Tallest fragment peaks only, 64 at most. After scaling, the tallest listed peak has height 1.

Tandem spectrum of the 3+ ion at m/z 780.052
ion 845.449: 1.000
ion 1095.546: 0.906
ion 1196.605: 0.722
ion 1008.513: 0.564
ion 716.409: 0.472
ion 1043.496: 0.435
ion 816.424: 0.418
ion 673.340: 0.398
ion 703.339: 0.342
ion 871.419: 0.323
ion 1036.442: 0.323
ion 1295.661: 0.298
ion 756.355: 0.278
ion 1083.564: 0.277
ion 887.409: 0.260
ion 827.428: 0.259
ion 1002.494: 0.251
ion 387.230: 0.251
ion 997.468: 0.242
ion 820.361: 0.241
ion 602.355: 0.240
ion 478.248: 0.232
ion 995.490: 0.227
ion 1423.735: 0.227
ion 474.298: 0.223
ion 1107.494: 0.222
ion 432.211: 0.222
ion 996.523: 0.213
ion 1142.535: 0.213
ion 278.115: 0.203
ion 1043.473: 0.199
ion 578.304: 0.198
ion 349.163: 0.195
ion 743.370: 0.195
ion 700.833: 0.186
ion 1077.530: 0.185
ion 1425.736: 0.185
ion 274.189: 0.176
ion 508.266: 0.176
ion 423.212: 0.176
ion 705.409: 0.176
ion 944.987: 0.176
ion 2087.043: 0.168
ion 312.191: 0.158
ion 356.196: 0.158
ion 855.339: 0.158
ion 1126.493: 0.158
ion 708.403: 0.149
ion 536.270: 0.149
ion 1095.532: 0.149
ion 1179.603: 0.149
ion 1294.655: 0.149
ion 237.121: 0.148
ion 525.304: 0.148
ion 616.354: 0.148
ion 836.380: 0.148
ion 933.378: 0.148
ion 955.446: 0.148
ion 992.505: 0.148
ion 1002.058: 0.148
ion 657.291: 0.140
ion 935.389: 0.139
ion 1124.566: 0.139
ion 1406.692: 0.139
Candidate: ATYNNTHIQVTSYENQSLVR
Confidence: 99%
Runners-up: none close
PTMs: none
Chemical formula: C100H156N30O35
Calculated mass: 2337.1349 Da
Explained intensity: 34%
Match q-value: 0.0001
Identified fragments:
274.189: y2
716.409: y6
845.449: y7
944.987: y16++
1008.513: y8
1043.496: b9
1077.530: y9-H2O
1095.546: y9
1124.566: b10-H2O
1196.605: y10
1295.661: y11
1406.692: y12-NH3
1423.735: y12

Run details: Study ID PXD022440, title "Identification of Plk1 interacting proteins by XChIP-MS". The biological source of the sample is Xenopus laevis. Experimental condition: material: chromatin immunoprecipitate from sperm nuclei replicated in egg extract; extract: formaldehyde cross-linked chromatin immunoprecipitation, in-gel tryptic digest. Proteins were proteolysed with trypsin. Acquisition was done on TripleTOF 4600.